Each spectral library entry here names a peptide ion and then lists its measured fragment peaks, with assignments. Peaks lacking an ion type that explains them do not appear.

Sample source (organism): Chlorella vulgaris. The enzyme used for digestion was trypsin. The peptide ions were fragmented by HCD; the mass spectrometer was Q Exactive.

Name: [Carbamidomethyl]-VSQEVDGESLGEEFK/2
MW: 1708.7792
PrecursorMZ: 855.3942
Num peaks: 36
101.071 117 imm. Q
102.055 83 imm. E
120.081 138 imm. F
129.102 999 a1+
130.086 85 y1-NH3+
143.118 72 internal LG-CO
147.113 136 y1+
157.097 24 b1+
171.112 44 internal LG
201.124 30 internal SL
215.102 41 internal VD
216.099 101 internal SQ
216.134 105 a2+
226.118 99 b2-H2O+
229.118 25 internal EV
240.099 28 internal QE-H2O
244.129 104 b2+
258.107 135 internal QE
294.180 88 y2+
345.139 42 internal SQE
354.177 145 b3-H2O+
357.177 27 internal QEV
405.215 39 y3-H2O+
423.225 41 y3+
429.194 25 internal LGEE
501.230 166 b4+
609.289 107 y5+
722.374 44 y6+
809.393 161 y7+
995.468 198 y9+
1110.491 188 y10+
1209.552 105 y11+
1338.594 83 y12+
1449.634 26 y13-NH3+
1450.635 29 y13-NH3+ isotope
1553.673 46 y14+
Conf.: fairly high, 85%